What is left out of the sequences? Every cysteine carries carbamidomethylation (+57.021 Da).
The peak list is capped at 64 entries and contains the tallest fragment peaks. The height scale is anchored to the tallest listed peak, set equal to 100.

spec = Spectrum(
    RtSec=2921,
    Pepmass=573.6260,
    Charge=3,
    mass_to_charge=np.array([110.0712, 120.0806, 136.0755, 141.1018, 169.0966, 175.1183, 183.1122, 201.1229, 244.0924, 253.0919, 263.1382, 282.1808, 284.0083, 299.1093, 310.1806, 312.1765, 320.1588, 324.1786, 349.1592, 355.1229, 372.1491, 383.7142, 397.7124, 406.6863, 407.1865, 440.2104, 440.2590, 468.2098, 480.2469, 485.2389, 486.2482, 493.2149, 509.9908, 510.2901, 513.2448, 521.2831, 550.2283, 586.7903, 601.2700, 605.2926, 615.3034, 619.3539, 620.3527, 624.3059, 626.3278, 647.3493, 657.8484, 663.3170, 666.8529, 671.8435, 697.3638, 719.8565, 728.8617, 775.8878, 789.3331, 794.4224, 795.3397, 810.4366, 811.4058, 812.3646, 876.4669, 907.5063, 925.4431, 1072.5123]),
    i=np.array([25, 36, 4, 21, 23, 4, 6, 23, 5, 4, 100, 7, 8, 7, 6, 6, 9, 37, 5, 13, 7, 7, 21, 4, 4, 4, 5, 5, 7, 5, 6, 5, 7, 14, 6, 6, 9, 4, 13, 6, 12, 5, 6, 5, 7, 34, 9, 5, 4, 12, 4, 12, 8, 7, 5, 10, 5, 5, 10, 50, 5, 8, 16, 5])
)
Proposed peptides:
1) PAILDHFLPNHGSGPF (high, 99%)
Modifications: none
Intensity explained: 68%
Backbone bonds with an ion: 11 of 15
From protein: Transcription factor RelB (RELB, Q01201)
Location: 439-454
Organism: Homo sapiens
Observed mass: 1717.856 Da
Assigned peaks: {"immonium H": 110.0712, "immonium F": 120.0806, "a2": 141.1018, "b2": 169.0966, "int DH": 253.0919, "y2": 263.1382, "b3": 282.1808, "y3": 320.1588, "b6++": 324.1786, "y7-H2O++": 349.1592, "b7++": 397.7124, "y8++": 406.6863, "y4": 407.1865, "int PNHGS": 493.2149, "b5": 510.2901, "int LDHF": 513.2448, "y6": 601.2700, "y11++": 605.2926, "a6": 619.3539, "b6": 647.3493, "b14-H2O++": 719.8565, "b14++": 728.8617, "y14++": 775.8878, "b7": 794.4224, "y8-NH3": 795.3397, "y15++": 811.4058, "y8": 812.3646, "b8": 907.5063, "y9": 925.4431, "y10": 1072.5123}

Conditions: The sample derives from Homo sapiens. For these spectra the fragmentation method was HCD.